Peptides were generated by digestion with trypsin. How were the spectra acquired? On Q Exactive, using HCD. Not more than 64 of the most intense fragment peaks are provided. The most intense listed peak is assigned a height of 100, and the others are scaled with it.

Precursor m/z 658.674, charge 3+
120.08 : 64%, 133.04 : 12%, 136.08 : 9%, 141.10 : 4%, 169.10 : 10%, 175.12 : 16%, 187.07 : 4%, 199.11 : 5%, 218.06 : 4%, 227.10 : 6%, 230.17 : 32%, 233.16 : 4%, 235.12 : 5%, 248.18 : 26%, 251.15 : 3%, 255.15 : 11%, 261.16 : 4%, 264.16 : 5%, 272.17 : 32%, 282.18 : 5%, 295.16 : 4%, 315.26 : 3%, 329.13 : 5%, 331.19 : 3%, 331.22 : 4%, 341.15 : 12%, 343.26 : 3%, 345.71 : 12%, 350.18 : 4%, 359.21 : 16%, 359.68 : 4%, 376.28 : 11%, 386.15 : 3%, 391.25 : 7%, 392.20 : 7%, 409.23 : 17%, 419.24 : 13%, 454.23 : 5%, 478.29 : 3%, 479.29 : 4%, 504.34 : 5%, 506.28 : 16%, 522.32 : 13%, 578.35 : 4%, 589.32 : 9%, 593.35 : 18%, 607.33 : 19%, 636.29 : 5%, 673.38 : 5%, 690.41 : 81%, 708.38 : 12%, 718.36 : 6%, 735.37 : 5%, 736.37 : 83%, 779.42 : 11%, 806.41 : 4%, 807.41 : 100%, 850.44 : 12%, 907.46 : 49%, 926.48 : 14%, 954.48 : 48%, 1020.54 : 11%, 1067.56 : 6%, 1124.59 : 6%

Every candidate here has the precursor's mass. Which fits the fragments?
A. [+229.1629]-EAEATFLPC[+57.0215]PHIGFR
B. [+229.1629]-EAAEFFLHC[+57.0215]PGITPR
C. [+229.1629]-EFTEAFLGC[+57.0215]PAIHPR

Answer: C

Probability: 99%
Fragment ions: {"y1": 175.12, "y2": 272.17, "y3": 409.23, "y4": 522.32, "y5": 593.35, "y6": 690.41, "y6²⁺": 345.71, "y7": 850.44, "y8": 907.46, "y8²⁺": 454.23, "y9": 1020.54, "b1": 359.21, "b2": 506.28, "b3": 607.33, "b4": 736.37, "b5": 807.41, "b6": 954.48, "b7": 1067.56, "b8": 1124.59, "y2-NH3": 255.15, "y3-NH3": 392.20, "y6-NH3": 673.38, "b3-H2O": 589.32, "b4-H2O": 718.36, "a1": 331.22, "a2": 478.29, "a4": 708.38, "a5": 779.42, "a6": 926.48, "int. PA-CO": 141.10, "int. PA": 169.10, "int. GC[+57.0215]": 218.06, "int. FL-CO": 233.16, "int. HP": 235.12, "int. IH": 251.15, "int. FL": 261.16, "int. PAI": 282.18, "int. C[+57.0215]PA": 329.13, "int. GC[+57.0215]PA": 386.15, "int. PAIH": 419.24, "imm F": 120.08, "imm C(cam)": 133.04, "cleaved tag": 230.17}